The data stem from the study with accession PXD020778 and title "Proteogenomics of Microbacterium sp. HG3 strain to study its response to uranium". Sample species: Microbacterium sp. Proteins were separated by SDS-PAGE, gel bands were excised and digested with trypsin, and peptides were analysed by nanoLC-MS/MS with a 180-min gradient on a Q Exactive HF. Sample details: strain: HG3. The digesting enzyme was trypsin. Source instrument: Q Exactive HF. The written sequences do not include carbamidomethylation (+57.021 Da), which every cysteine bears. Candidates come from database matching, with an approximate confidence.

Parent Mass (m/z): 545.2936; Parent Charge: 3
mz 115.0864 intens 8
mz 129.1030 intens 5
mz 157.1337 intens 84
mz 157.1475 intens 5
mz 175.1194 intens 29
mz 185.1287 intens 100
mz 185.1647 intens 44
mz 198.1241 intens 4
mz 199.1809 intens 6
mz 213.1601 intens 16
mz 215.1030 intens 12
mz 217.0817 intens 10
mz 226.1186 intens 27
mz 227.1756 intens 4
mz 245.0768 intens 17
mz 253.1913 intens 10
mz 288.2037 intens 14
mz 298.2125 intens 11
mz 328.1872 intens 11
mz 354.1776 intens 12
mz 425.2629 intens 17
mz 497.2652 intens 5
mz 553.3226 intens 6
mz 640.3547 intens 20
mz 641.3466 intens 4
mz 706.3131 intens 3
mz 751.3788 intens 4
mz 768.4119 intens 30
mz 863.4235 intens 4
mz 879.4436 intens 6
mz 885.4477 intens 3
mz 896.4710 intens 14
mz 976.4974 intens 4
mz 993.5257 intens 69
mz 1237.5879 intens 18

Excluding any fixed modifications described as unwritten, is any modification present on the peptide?
Modifications to report: none.

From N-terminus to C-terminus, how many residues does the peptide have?
Its length is 14 residues.

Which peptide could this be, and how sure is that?
#1 IAIVDEPQQSQHLR (confidence 0.99)

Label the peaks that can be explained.
185.1287	b2
157.1337	a2
993.5257	y8
185.1647	int IV-CO
768.4119	y6
175.1194	y1
226.1186	int PQ
640.3547	y5
1237.5879	y10
245.0768	int DE
425.2629	y3
213.1601	int IV
288.2037	y2
896.4710	y7
354.1776	int PQQ
215.1030	int VD
328.1872	int IVD
298.2125	b3
217.0817	int DE-CO
879.4436	y7-NH3
553.3226	y4
497.2652	y8²⁺
641.3466	b6
198.1241	int PQ-CO
751.3788	y6-NH3

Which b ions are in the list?
b2, b3 and b6.

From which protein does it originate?
AAA family ATPase (MLI01_05910, A0A4Y4B258, Microbacterium maritypicum), residues 770 to 783; number of other genes with the same peptide: 3.